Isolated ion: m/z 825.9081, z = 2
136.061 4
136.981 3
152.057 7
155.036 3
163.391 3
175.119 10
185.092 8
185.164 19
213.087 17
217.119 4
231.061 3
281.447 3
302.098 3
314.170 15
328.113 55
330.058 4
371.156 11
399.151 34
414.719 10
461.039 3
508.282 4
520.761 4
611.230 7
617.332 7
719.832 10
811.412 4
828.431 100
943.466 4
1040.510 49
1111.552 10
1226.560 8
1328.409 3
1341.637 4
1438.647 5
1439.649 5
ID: VIPDDAPDPNGSAVQR
Confidence: 99%
Could also be: none
Monoisotopic mass: 1649.8009 Da
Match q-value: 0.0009
Protein: adenosine deaminase (AFUA_3G15090, Q4WZ26)
Position in protein: 20-35
Precursor neutral mass: 1649.802 Da
Residues the ladder does not order: V1-I2, P3-D4, P9-N10, G11-Q15
Peaks accounted for:
* 175.119 = y1
* 185.092 = PD-CO internal
* 185.164 = a2
* 213.087 = PD internal
* 231.061 = DD internal
* 302.098 = DDA internal
* 328.113 = PDD internal
* 399.151 = PDDA internal
* 414.719 = y8(2+)
* 520.761 = y10(2+)
* 611.230 = PDDAPD internal
* 617.332 = y6
* 719.832 = y14(2+)
* 811.412 = y8-NH3
* 828.431 = y8
* 943.466 = y9
* 1040.510 = y10
* 1111.552 = y11
* 1226.560 = y12
* 1438.647 = y14
* 1439.649 = y14 M+1

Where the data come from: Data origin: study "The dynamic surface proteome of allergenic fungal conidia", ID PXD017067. The study profiles surface-exposed and secreted proteins of allergenic fungal conidia by trypsin shaving, comparing the Aspergillus fumigatus surface proteome across growth temperatures and germination stages, and extends the comparison to Alternaria alternata, Penicillium rubens and Cladosporium herbarum. Conditions of this sample: strain: CEA10; material: resting conidia. The proteins had been digested by trypsin. Instrument for these spectra: Q Exactive.